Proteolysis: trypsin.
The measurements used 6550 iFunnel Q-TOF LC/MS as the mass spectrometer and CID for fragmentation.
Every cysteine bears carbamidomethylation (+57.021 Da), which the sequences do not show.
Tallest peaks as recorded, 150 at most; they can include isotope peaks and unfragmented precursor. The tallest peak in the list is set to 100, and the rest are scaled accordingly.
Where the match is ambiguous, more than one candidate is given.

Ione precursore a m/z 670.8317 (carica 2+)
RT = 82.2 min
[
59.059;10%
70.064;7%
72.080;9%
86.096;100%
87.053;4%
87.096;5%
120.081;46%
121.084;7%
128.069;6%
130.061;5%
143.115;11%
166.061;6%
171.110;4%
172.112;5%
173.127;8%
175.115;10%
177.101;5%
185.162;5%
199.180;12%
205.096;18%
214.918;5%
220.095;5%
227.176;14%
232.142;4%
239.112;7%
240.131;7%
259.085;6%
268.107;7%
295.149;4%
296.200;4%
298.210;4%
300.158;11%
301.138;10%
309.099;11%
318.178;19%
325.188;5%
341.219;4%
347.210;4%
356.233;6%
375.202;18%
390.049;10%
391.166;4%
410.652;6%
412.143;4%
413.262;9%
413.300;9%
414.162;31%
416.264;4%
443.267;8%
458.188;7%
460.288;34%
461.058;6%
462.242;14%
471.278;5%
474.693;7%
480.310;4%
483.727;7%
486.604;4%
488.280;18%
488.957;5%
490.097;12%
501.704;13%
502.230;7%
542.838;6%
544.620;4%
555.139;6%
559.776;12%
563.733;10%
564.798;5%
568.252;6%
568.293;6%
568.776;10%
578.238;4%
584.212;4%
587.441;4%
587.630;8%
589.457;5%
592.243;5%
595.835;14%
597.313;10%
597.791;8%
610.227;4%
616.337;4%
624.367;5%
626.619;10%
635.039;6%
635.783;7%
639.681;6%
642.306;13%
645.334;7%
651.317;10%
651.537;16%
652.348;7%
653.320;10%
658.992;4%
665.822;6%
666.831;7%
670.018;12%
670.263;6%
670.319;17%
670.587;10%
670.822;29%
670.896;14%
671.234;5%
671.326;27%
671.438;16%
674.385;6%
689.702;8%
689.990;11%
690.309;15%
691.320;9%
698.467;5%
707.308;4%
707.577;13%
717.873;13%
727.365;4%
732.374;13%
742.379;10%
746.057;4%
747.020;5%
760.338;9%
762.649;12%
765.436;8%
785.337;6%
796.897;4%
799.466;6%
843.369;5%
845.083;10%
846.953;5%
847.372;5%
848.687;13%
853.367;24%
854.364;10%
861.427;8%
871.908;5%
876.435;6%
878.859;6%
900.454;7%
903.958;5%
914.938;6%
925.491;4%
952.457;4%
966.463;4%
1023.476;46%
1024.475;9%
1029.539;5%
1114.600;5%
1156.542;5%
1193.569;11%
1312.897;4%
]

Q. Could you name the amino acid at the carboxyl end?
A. E = glutamate.

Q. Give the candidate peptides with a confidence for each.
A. FGLGLYLYHEE (99%)

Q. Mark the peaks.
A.
ion	m/z
immonium L/I	86.096
immonium F	120.081
immonium F isotope	121.084
a2	177.101
b2	205.096
b3	318.178
int(GLGL)	341.219
b4	375.202
y3	414.162
a5	460.288
y7 2+	483.727
b5	488.280
y9-H2O 2+	559.776
y9 2+	568.776
b10 2+	597.313
parent 2+	670.822
parent 2+ isotope	671.326
y5	690.309
y6	853.367
y6 isotope	854.364
y7	966.463
y8	1023.476
y8 isotope	1024.475
y10	1193.569

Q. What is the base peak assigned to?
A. What appears at m/z 86.096 is immonium L/I, namely the immonium ion of leucine or isoleucine.

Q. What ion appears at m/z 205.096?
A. m/z 205.096 is b2: the first 2 residues (FG), charge 1+.

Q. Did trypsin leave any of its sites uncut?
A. Missed cleavages: none.